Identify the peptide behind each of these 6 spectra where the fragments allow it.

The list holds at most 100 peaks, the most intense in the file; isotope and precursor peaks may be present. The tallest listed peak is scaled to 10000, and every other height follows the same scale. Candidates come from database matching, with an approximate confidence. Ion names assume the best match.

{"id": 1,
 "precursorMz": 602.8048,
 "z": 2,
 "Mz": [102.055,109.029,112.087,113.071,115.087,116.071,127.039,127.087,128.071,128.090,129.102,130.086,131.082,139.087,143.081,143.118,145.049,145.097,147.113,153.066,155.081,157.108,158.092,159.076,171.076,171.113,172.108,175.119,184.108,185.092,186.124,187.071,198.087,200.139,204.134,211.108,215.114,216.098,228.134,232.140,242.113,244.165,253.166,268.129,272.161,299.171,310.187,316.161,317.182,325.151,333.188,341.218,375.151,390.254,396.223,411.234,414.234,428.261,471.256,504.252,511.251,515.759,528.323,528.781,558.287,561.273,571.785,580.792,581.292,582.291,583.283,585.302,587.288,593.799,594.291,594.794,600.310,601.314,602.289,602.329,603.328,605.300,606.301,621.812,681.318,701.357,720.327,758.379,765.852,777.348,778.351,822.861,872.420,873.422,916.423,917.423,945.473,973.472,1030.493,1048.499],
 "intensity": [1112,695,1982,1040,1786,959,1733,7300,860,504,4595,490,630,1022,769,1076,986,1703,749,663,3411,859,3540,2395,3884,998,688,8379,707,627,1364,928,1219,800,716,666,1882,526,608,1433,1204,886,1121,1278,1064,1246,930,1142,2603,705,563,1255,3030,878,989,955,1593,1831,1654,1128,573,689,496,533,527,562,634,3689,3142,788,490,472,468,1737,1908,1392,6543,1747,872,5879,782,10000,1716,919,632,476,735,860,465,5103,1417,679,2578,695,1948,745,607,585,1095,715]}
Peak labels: 605.300 [y6+], 175.119 [y1+], 600.310 [b6+], 777.348 [y8+], 158.092 [y1-NH3+], 872.420 [b9+], 159.076 [b2+], 112.087 [imm(R-NH3)], 916.423 [y9-NH3+], 594.291 [precursor-NH3++], 215.114 [y2-NH3+], 428.261 [b4+], 601.314 [b6+ isotope], 593.799 [precursor-H2O++], 606.301 [y6+ isotope], 232.140 [y2+], 778.351 [y8+ isotope], 594.794 [precursor-NH3++ isotope], 198.087 [internal NT-H2O], 316.161 [y3-NH3+], 504.252 [y5+], 1030.493 [b11+], 143.118 [internal GL-CO], 272.161 [b3+], 171.113 [internal GL], 411.234 [b4-NH3+], 244.165 [a3+], 758.379 [b8+], 157.108 [y1-H2O+], 917.423 [y9-NH3+ isotope], 720.327 [y7+], 873.422 [b9+ isotope], 131.082 [a2+], 945.473 [a10+], 973.472 [b10+], 333.188 [y3+], 216.098 [internal NT], 583.283 [b6-NH3+], 701.357 [b7+], 587.288 [y6-H2O+]
Peptide: TGLRGDTGNTGR
Match confidence: secure
Could also be: none close
Elemental formula: C46H81N19O19

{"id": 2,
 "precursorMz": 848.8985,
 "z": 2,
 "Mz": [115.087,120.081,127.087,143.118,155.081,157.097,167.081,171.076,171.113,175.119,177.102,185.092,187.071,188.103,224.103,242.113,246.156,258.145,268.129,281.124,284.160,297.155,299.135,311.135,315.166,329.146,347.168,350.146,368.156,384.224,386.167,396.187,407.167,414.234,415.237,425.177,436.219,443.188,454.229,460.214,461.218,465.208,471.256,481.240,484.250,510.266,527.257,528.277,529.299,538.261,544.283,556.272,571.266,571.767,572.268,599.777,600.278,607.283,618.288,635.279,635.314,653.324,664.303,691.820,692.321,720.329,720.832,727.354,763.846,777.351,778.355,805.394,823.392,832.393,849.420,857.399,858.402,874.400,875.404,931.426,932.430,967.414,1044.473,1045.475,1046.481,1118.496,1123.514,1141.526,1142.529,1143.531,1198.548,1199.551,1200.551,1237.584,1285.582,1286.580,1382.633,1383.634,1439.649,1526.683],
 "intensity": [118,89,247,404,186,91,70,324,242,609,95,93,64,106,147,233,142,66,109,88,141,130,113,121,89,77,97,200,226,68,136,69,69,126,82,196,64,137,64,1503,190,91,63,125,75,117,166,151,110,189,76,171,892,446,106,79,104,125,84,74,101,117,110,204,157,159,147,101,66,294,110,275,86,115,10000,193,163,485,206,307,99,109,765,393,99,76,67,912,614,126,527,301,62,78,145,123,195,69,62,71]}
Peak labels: 460.214 [y4+], 1141.526 [y11+], 571.266 [y11++], 1044.473 [y10+], 1142.529 [y11+ isotope], 175.119 [y1+], 1198.548 [y12+], 874.400 [y8+], 571.767 [y11++ isotope], 143.118 [a2+], 1045.475 [y10+ isotope], 171.076 [internal P(ox)G], 931.426 [y9+], 1199.551 [y12+ isotope], 777.351 [y7+], 127.087 [internal GP-CO], 171.113 [b2+], 242.113 [internal SGP], 875.404 [y8+ isotope], 691.820 [y14++], 1382.633 [y14+], 461.218 [y4+ isotope], 538.261 [b7-H2O+], 155.081 [internal GP], 556.272 [b7+], 720.329 [y15++], 692.321 [y14++ isotope], 528.277 [a7+], 224.103 [internal SGP-H2O], 720.832 [y15++ isotope], 1285.582 [y13+], 443.188 [y4-NH3+], 297.155 [b4-H2O+], 1143.531 [y11+ 2nd isotope], 607.283 [y5+], 481.240 [b6-H2O+], 1286.580 [y13+ isotope], 653.324 [b8+], 299.135 [internal GPSG], 778.355 [y7+ isotope], 664.303 [y6+], 268.129 [internal GPP(ox)], 572.268 [y11++ 2nd isotope], 600.278 [y12++ isotope], 635.314 [b8-H2O+], 932.430 [y9+ isotope], 1046.481 [y10+ 2nd isotope], 347.168 [y3+], 185.092 [internal PS], 157.097 [internal PS-CO], 120.081 [imm(F)], 315.166 [b4+], 823.392 [b10+], 599.777 [y12++], 1237.584 [b14+], 329.146 [internal SGPS], 1526.683 [y16+], 167.081 [internal PS-H2O], 1383.634 [y14+ isotope], 1123.514 [y11-H2O+], 763.846 [y16++], 258.145 [b3+], 1200.551 [y12+ 2nd isotope], 1439.649 [y15+]
Peptide: GISGPSGPP(ox)GPP(ox)GFP(ox)GDR
Match confidence: probable
Could also be: none close
Elemental formula: C73H109N21O26

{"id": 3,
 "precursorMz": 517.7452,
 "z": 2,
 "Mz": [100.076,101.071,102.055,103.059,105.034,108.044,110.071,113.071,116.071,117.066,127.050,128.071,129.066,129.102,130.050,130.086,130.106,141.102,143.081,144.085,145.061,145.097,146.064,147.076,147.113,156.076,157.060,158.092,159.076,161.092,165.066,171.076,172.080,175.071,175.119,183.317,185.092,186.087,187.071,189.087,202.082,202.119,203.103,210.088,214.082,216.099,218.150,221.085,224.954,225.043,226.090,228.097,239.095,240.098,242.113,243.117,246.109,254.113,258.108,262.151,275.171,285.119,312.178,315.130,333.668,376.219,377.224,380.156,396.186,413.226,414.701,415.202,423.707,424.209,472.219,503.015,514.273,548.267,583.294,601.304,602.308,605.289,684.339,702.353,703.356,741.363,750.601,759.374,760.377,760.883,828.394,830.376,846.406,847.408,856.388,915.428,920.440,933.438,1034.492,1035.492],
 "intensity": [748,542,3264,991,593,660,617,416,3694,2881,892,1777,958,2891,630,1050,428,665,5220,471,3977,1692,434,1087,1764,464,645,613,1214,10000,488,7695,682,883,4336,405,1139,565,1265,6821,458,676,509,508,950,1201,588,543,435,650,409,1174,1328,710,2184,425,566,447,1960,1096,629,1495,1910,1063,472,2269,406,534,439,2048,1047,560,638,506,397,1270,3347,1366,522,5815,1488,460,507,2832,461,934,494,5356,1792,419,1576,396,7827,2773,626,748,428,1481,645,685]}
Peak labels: 161.092 [a2+], 846.406 [y8+], 171.076 [b2-H2O+], 189.087 [b2+], 601.304 [y5+], 759.374 [y7+], 175.119 [y1+], 145.061 [internal SG], 514.273 [y4+], 117.066 [internal SG-CO], 702.353 [y6+], 847.408 [y8+ isotope], 413.226 [y3+], 258.108 [b3-H2O+], 312.178 [y2+], 760.377 [y7+ isotope], 828.394 [y8-H2O+], 602.308 [y5+ isotope], 933.438 [y9+], 159.076 [internal GT], 228.097 [internal SGT-H2O], 185.092 [internal TT-H2O], 147.076 [internal SS-CO], 315.130 [b4-H2O+], 414.701 [y8-H2O++], 741.363 [y7-H2O+], 127.050 [internal SG-H2O], 175.071 [internal SS], 915.428 [y9-H2O+], 1035.492 [precursor+ isotope], 172.080 [b2-H2O+ isotope], 157.060 [internal SS-H2O], 1034.492 [precursor+], 423.707 [y8++], 110.071 [imm(H)], 158.092 [y1-NH3+], 246.109 [internal SGT], 415.202 [y8-H2O++ isotope], 583.294 [y5-H2O+], 203.103 [internal TT], 684.339 [y6-H2O+], 424.209 [y8++ isotope], 703.356 [y6+ isotope], 146.064 [internal SG isotope]
Peptide: TSSGTSTTHR
Match confidence: secure
Could also be: none close
Elemental formula: C39H67N15O18

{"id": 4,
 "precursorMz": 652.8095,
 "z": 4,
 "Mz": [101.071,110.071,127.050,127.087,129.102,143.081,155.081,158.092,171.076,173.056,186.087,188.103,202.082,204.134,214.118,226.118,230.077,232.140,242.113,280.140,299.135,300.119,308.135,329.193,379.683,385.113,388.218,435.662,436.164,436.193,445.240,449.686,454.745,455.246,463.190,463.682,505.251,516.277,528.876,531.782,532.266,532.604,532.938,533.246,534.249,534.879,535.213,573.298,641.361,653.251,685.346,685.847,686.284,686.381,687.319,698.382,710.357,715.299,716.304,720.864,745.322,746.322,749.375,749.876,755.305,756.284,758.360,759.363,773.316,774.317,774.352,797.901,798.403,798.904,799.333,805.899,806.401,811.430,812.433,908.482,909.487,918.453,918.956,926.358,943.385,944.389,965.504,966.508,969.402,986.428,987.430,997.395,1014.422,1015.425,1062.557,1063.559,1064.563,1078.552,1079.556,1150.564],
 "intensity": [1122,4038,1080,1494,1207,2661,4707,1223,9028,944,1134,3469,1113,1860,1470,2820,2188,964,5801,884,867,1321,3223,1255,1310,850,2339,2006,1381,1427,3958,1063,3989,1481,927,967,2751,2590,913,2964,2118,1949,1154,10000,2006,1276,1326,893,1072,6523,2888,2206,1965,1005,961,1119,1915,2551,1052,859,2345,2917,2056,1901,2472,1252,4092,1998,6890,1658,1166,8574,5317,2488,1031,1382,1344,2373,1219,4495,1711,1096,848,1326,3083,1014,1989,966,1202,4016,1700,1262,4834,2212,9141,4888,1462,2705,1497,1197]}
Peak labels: 533.246 [internal PGAP(ox)GH], 1062.557 [y12+], 171.076 [internal P(ox)G], 797.901 [y18++], 773.316 [b8+], 242.113 [internal P(ox)GA], 798.403 [y18++ isotope], 1063.559 [y12+ isotope], 1014.422 [b11+], 155.081 [internal PG], 908.482 [y10+], 110.071 [imm(H)], 986.428 [a11+], 454.745 [y10++], 445.240 [y5+], 308.135 [internal P(ox)GH], 943.385 [b10+], 531.782 [y12++], 685.346 [y15++], 226.118 [internal GAP], 143.081 [internal P(ox)G-CO], 798.904 [y18++ 2nd isotope], 755.305 [b8-H2O+], 811.430 [y9+], 745.322 [a8+], 388.218 [y4+], 1015.425 [b11+ isotope], 685.847 [y15++ isotope], 532.266 [y18+++], 749.375 [y17++], 534.249 [internal PGAP(ox)GH isotope], 965.504 [y11+], 686.284 [b7+], 532.604 [y18+++ isotope], 749.876 [y17++ isotope], 204.134 [y2+], 909.487 [y10+ isotope], 987.430 [a11+ isotope], 774.317 [b8+ isotope], 127.087 [internal PG-CO], 455.246 [y10++ isotope], 214.118 [y5-H2O++], 1064.563 [y12+ 2nd isotope], 926.358 [b10-NH3+], 997.395 [b11-NH3+], 756.284 [b8-NH3+], 812.433 [y9+ isotope], 129.102 [y1-H2O+], 532.938 [y18+++ 2nd isotope], 698.382 [y8+], 918.453 [y21++], 641.361 [y7+], 944.389 [b10+ isotope], 463.682 [b10-NH3++], 966.508 [y11+ isotope], 173.056 [b2+], 463.190 [b10-H2O++], 299.135 [internal GAP(ox)G], 720.864 [y16++], 918.956 [y21++ isotope]
Peptide: GDRGENGSP(ox)GAPGAP(ox)GHPGPP(ox)GPVGPSGK
Match confidence: favoured
Could also be: none close

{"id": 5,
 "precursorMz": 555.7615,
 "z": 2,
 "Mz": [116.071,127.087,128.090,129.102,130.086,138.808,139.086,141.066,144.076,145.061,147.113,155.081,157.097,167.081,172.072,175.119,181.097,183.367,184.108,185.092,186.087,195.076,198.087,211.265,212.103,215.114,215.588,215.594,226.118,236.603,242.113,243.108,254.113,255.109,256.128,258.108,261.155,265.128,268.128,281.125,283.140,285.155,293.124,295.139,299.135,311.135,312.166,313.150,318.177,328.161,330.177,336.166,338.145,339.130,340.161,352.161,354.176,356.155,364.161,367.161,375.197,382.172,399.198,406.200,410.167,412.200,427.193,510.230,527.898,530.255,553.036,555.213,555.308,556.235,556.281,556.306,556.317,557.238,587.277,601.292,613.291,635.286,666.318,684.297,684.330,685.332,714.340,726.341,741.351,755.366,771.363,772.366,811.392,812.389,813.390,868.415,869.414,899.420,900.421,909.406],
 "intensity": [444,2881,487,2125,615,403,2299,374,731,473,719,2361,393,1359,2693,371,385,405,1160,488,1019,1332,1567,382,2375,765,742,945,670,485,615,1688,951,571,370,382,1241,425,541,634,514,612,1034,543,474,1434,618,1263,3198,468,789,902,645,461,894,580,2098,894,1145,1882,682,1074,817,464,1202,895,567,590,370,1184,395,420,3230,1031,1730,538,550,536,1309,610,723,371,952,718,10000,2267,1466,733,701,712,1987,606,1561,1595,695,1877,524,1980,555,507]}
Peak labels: 684.330 [y7+], 318.177 [y3+], 212.103 [b2+], 685.332 [y7+ isotope], 129.102 [y1-H2O+], 899.420 [y10+], 367.161 [internal PGPD], 812.389 [y9+], 587.277 [y6+], 313.150 [internal PSGA], 261.155 [y2+], 530.255 [y5+], 184.108 [a2+], 666.318 [y7-H2O+], 356.155 [b4+], 399.198 [a5+], 147.113 [y1+], 755.366 [y8+], 813.390 [y9+ isotope], 226.118 [internal GAP], 338.145 [b4-H2O+], 281.125 [b3-H2O+], 130.086 [y1-NH3+], 242.113 [internal PSG], 427.193 [b5+], 900.421 [y10+ isotope], 283.140 [internal GAPG], 299.135 [b3+], 328.161 [a4+]
Peptide: (cam)-GPSGAPGPDGNK
Match confidence: favoured
Could also be: none close

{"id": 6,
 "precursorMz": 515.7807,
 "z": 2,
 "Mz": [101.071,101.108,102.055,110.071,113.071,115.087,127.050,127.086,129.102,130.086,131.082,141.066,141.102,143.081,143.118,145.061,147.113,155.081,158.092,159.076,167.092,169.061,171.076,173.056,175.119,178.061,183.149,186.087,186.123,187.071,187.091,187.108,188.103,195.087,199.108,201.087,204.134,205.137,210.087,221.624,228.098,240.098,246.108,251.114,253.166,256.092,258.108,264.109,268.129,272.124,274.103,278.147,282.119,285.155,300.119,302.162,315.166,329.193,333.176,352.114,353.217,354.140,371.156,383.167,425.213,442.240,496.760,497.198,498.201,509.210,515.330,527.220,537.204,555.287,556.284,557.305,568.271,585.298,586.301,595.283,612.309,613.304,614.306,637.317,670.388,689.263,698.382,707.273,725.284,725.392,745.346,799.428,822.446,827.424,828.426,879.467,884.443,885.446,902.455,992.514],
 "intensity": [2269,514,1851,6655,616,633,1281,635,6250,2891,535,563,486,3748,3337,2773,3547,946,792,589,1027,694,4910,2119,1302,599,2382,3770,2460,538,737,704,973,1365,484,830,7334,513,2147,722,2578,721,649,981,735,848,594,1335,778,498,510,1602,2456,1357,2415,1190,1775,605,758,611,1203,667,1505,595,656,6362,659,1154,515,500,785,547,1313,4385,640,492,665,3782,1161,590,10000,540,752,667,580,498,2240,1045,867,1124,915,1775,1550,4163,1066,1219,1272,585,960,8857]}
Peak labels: 204.134 [y2+], 129.102 [y1-H2O+], 827.424 [b6+], 585.298 [b4+], 147.113 [y1+], 143.118 [a1+], 130.086 [y1-NH3+], 186.123 [y2-H2O+], 698.382 [b5+], 102.055 [imm(E)], 315.166 [y3-H2O+], 799.428 [a6+], 884.443 [b7+], 586.301 [b4+ isotope], 828.426 [b6+ isotope], 333.176 [y3+], 187.108 [y2-NH3+], 568.271 [b4-NH3+], 885.446 [b7+ isotope], 670.388 [a5+], 101.108 [imm(K)], 205.137 [y2+ isotope], 557.305 [a4+]
Peptide: (cam)-LREEIEGK
Match confidence: uncertain
Could also be: LREE(cam)IEGK [outside chance]
Same sequence; the site is what is uncertain.

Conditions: Organisms in this study: Homo sapiens and Mus musculus. Sample details: strain: HEp3; material: tumor xenograft; health: head and neck squamous cell carcinoma; tumor state: proliferative; extract: decellularized ECM-enriched insoluble fraction. The protease used was trypsin. Recorded on LTQ Orbitrap Velos.